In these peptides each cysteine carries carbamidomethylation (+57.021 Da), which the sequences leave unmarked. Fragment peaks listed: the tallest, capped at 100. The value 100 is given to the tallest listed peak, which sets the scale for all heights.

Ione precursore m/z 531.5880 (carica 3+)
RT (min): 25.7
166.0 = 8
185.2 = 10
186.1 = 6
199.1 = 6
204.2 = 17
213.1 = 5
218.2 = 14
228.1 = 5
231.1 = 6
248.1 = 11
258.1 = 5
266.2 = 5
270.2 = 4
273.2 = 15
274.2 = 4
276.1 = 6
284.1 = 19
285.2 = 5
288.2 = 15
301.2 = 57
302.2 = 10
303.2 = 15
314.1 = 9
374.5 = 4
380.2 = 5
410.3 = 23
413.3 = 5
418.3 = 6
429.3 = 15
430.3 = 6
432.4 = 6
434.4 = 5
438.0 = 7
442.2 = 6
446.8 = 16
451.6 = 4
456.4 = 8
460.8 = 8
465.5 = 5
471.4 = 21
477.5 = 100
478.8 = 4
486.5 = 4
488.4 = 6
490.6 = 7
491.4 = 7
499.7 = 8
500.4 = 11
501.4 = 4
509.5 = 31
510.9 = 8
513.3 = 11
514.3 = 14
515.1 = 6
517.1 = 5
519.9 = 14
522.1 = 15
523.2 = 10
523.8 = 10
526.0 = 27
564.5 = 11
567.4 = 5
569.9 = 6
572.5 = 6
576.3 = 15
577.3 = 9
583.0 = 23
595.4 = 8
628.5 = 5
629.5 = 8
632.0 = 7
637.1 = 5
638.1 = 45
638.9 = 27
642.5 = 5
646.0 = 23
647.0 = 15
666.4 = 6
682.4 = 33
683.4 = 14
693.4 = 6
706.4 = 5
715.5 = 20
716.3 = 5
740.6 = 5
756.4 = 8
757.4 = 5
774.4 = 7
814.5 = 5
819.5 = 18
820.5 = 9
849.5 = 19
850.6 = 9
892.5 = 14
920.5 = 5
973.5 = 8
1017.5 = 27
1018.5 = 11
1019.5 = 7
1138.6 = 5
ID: YHQFPTHSYEVGK - 99%
Precursor mass error: +0.1 ppm
Backbone bonds with an ion: 11 of 12
Order not shown by the fragments: G12-K13
Marked peaks:
  204.2 y2
  273.2 a2
  301.2 b2
  303.2 y3
  410.3 y7²⁺
  429.3 b3
  432.4 y4
  456.4 b7²⁺
  460.8 y8²⁺
  477.5 y12³⁺
  509.5 y9²⁺
  576.3 b4
  583.0 y10²⁺
  595.4 y5
  638.1 y11-H2O²⁺
  646.0 b10²⁺
  682.4 y6
  683.4 y6 13C
  756.4 b6-H2O
  757.4 b6-H2O 13C
  774.4 b6
  819.5 y7
  820.5 y7 13C
  920.5 y8
  1017.5 y9
  1018.5 y9 13C

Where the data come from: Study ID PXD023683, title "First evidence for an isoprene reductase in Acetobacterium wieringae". Experimental condition: organism: enrichment culture (Acetobacterium wieringae and Comamonas sp.); material: cells; medium: H2/bicarbonate minimal medium; treatment: isoprene; time: 10 days. Proteolytic enzyme: trypsin. Recorded with HCD fragmentation (instrument: Orbitrap Fusion Lumos). The fragment scans are low resolution (about ±0.5 m/z).